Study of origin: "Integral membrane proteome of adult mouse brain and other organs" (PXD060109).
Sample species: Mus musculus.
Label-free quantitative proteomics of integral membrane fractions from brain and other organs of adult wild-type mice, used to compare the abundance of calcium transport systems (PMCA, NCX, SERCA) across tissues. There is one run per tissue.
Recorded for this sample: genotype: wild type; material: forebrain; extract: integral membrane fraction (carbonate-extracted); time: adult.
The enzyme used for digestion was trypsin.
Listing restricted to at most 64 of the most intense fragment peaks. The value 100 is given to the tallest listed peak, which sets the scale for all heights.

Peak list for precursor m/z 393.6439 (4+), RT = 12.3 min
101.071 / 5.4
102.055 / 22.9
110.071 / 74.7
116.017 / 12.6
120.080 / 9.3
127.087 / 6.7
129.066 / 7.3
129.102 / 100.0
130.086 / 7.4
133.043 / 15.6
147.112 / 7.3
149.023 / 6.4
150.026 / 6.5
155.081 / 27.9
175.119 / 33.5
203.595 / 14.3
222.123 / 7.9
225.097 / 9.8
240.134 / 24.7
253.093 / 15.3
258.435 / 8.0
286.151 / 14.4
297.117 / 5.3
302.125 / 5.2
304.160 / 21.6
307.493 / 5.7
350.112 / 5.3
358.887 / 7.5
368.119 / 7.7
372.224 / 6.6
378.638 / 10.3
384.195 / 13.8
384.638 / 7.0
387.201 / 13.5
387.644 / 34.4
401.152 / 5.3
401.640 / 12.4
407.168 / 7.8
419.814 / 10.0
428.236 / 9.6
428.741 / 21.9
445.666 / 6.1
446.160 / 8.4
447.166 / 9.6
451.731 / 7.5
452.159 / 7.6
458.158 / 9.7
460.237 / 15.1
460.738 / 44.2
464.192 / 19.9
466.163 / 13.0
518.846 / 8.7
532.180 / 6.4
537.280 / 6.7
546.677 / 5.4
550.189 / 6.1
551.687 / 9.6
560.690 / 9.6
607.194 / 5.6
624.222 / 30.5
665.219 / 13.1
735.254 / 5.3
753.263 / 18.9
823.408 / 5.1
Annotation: a_1 at 101.071 | Imm-E at 102.055 | Imm-H at 110.071 | Imm-C(cam) at 133.043 | y_1 at 175.119 | y_2-H2O at 286.151 | b_3-H2O at 297.117 | y_2 at 304.160 | internal DHD at 368.119 | b_7-H2O²⁺ at 401.152 | b_7-NH3²⁺ at 401.640 | y_9³⁺ at 419.814 | y_6²⁺ at 445.666 | y_3-NH3 at 447.166 | y_10³⁺ at 458.158 | y_3 at 464.192 | b_8-NH3²⁺ at 466.163 | b_5-NH3 at 550.189 | y_8-H2O²⁺ at 551.687 | y_8²⁺ at 560.690 | y_4-NH3 at 607.194 | y_4 at 624.222 | b_6-NH3 at 665.219 | y_5-H2O at 735.254 | y_5 at 753.263
Sequence: QADHDDHEC[Carbamidomethyl]C[Carbamidomethyl]ER 0.99
Formula: C58H86N22O26S2
Monoisotopic mass: 1570.5525 Da
Precursor error: -3.8 ppm
Explained intensity: 42%
Cleavages seen: 9 of 11
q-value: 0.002
Species: Mus musculus
Neutral mass: 1570.546 Da